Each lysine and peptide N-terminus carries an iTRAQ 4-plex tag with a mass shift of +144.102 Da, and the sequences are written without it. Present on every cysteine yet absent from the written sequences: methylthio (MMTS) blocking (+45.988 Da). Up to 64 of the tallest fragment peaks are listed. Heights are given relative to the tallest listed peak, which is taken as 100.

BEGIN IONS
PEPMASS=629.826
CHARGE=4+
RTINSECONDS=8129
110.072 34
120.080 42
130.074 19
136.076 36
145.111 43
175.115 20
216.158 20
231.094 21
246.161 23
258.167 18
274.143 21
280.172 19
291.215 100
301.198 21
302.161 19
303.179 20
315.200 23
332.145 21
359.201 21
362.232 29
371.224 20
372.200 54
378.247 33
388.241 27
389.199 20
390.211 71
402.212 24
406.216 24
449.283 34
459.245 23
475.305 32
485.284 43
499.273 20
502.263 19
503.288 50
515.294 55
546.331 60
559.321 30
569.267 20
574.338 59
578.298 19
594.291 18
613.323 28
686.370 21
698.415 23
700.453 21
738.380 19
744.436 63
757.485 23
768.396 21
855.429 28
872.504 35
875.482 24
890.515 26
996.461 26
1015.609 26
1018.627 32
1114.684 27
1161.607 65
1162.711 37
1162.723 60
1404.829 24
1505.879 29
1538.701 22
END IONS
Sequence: EQLLWSSGYLTGFGESAPASK
Probability correct: 0.90
Molecular formula: C109[13C]6H174N26[15N]2O35
Monoisotopic mass: 2515.2838 Da
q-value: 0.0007
Protein match: Sulfite reductase [NADPH] flavoprotein alpha-component (DN052_11835, A0A2W1K3P6)
Protein positions: 29-49
Organism: Acidithiobacillus ferrooxidans
Neutral mass: 2515.275 Da
Residues whose order the peaks leave open: E1-Q2, L4-A17
Peak labels: y1 = 291.215 | y2 = 378.247 | y3 = 449.283 | y4 = 546.331 | b2 = 402.212 | b3 = 515.294 | immonium F = 120.080 | immonium Y = 136.076 | intact tag = 145.111

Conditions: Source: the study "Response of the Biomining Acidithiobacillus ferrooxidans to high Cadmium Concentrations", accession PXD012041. Sampled organism(s): Acidithiobacillus ferrooxidans ATCC 53993. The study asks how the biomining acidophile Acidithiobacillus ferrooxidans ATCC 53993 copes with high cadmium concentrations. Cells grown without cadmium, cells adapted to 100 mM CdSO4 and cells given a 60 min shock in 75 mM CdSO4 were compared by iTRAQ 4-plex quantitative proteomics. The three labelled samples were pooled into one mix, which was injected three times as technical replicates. The sample: strain: ATCC 53993; material: cells; itraq mix: control (114), adapted to 100 mM CdSO4 (115), 60 min shock in 75 mM CdSO4 (116). Digestion: trypsin. The instrument used was TripleTOF 5600.